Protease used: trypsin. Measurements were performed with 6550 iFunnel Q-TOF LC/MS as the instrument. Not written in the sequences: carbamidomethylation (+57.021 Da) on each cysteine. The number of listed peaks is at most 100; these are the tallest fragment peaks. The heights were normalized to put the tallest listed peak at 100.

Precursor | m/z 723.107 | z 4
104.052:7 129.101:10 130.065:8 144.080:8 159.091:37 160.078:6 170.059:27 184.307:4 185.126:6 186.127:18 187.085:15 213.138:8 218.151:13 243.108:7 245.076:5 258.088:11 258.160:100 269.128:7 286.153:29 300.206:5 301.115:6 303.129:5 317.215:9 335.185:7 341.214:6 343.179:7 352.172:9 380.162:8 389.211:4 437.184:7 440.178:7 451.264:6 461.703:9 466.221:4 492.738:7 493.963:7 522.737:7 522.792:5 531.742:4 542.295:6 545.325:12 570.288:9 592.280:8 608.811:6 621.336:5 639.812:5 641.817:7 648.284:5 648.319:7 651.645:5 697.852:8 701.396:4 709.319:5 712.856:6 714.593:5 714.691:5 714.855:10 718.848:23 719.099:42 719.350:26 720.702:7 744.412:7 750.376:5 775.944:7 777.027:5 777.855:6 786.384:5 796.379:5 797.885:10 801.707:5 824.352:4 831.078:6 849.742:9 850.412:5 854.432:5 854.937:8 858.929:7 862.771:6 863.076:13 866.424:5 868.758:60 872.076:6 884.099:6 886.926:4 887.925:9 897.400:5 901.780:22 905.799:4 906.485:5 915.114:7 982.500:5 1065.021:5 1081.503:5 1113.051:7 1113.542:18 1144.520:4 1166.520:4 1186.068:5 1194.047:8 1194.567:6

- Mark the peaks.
  y2 +AK 218.151 | y3 +V 317.215 | y5 +LD 545.325 | y9 982.500 | y13++ 697.852 | y15++ +AE 797.885 | y16++ +I 854.432 | y20++ 1113.051 | y23+++ +GQH 849.742 | y24+++ +G 868.758 | y25+++ +V 901.780 | b2 +WV 286.153 | b3 +G 343.179 | b8++ 461.703 | b11++ +FII 648.319 | b25+++ 915.114 | y1-H2O 129.101 | b6-NH3 648.284 | b11-NH3++ 639.812 | b14-NH3++ 796.379 | a2 258.160 | precursor-NH3++++ 718.848 | int(GGQ) 243.108 | int(QGD) 301.115 | immonium W 159.091 | precursor-NH3++++ iso1 719.099 | precursor-NH3++++ iso2 719.350 | y16++ iso1 854.937

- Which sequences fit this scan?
  WVGGQHPCFIIAEIGQNHQGDLDVAK
Confidence: 0.99

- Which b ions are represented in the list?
  b2, b3, b8, b11 and b25.

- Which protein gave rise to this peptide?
  N-acetylneuraminate-9-phosphate synthase (NANS, Q9NR45), residues 12 to 37.